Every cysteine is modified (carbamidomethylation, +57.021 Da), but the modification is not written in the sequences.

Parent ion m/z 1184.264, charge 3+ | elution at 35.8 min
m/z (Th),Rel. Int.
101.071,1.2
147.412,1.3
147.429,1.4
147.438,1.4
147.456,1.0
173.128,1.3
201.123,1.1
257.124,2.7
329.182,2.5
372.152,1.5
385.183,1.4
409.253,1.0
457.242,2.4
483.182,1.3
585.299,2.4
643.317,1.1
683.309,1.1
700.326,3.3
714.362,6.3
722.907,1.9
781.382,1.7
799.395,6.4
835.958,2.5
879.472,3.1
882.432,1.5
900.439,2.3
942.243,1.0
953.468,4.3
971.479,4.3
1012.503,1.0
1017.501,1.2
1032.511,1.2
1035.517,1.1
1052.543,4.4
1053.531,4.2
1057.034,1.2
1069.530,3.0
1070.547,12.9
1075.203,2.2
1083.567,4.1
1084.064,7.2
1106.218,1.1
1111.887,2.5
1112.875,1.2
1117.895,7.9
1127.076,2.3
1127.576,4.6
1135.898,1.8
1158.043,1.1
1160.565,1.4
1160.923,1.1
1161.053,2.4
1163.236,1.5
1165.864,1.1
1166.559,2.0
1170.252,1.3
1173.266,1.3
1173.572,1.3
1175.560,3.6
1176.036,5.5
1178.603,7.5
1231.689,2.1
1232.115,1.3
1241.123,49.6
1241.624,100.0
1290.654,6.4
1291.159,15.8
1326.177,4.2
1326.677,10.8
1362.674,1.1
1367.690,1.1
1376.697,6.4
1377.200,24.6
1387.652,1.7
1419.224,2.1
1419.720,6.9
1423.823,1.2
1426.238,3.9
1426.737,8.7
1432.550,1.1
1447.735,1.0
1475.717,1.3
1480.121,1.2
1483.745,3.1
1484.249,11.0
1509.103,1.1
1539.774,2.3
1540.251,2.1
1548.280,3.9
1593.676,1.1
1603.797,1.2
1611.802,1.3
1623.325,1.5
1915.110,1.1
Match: SLQQQDVTAVPMSPSSHSPEGRPPPLLPGGPVCK
Probability: 0.99
Mods: only the fixed ones | Theoretical neutral mass: 3549.7708 Da | Matched intensity: 70% | Measured neutral mass: 3549.770 Da | Order not fixed by the main ion series: S1-L2, P11-M12, P14-H17, P19-E20, G21-R22, P23-L26, P28-K34
Interpreted peaks: y24(2+) isotope 1241.624; y24(2+) 1241.123; y25(2+) isotope 1291.159; b10 1070.547; y26(2+) isotope 1326.677; y28(2+) isotope 1426.737; y21(2+) isotope 1084.064; b7 799.395; y25(2+) 1290.654; y27(2+) 1376.697; y7 714.362; y22(2+) isotope 1127.576; b10-18 1052.543; b9 971.479; b9-18 953.468; y26(2+) 1326.177; b10-17 1053.531; y21(2+) 1083.567; y28(2+) 1426.238; b6 700.326; y17(2+) 879.472; y29(2+) 1483.745; b3 329.182; y16(2+) 835.958; b4 457.242; b5 585.299; b8 900.439; y22(2+) 1127.076; y12 1231.689; b27(2+) 1419.224; y14(2+) 722.907; b7-18 781.382; b8-18 882.432; int. QQD 372.152; int. QQQ 385.183; y24-18(2+) 1232.115; a2 173.128; y31(2+) 1611.802; immonium Q 101.071; b26(2+) 1362.674; b2 201.123; y27-18(2+) 1367.690

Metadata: Recorded for this sample: run type: standard. Fragmentation: HCD. No biological sample was used; the peptides were synthesised.